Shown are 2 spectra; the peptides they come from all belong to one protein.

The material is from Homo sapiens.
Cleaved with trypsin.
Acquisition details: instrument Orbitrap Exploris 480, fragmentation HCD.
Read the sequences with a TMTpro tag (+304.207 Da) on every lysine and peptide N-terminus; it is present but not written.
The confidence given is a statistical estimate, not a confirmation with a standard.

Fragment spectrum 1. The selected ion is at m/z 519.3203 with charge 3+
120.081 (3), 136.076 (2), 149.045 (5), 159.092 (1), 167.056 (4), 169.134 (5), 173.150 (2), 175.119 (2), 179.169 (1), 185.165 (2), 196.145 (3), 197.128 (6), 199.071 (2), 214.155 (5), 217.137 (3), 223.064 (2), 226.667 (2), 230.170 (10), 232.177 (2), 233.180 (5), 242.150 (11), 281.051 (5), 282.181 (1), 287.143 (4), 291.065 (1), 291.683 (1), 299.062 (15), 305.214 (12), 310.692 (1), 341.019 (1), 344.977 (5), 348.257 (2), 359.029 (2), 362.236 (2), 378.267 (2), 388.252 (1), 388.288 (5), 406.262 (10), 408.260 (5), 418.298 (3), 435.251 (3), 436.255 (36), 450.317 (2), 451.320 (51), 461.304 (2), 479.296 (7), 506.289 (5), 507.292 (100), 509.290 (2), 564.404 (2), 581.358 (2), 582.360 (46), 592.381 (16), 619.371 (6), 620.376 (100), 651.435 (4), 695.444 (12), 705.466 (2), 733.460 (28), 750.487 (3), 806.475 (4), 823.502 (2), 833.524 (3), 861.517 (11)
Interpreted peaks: y1 +K 451.320, y2 +M 582.360, y2^2+ 291.683, y3 +I 695.444, y4 +Q 823.502, b1 +M 436.255, b2 +A 507.292, b3 +I 620.376, b4 +L 733.460, b5 +Q 861.517, y4-17 806.475, a1 408.260, a2 479.296, a3 592.381, a4 705.466, a5 833.524, int. LQ-28 214.155, int. LQ 242.150, cleaved tag 305.214
Top candidate: MAILQIMK (confidence 99%)

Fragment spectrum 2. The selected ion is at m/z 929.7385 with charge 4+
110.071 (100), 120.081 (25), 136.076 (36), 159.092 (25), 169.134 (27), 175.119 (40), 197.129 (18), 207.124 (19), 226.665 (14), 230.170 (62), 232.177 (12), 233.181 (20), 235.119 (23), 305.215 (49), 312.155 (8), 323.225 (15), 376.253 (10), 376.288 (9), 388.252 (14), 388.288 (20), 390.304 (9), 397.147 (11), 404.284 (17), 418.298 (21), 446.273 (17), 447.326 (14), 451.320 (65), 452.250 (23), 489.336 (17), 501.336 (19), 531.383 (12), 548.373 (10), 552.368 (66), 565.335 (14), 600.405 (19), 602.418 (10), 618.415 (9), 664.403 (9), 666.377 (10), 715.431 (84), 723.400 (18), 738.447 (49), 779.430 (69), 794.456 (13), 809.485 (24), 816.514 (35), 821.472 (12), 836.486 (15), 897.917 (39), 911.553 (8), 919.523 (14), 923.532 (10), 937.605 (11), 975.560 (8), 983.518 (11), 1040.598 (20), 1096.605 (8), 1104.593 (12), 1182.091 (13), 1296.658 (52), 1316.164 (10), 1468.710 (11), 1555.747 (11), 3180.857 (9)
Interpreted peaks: y1 +K 451.320, y2 +T 552.368, y3 +W 738.447, y4 +A 809.485, y5 +N 923.532, y12^2+ 1096.605, b1 +M(ox) 452.250, b2 +I 565.335, b3 +V 664.403, b4 +D 779.430, b6 +PV 975.560, b7 +E 1104.593, b2-64 501.336, b3-64 600.405, b4-64 715.431, b6-64 911.553, b7-64 1040.598, int. VDP 312.155, immonium H 110.071, immonium F 120.081, immonium W 159.092, cleaved tag 305.215
Top candidate: M(ox)IVDPVEPHGEM(ox)KFQWDLNAWTK (confidence 99%)

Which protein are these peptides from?
Transcription intermediary factor 1-beta (TRIM28, Q13263).

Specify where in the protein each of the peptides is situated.
MAILQIMK (297-304), MIVDPVEPHGEMKFQWDLNAWTK (378-400).

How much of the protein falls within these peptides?
The peptides include 31 of the 835 residues of the protein (4%).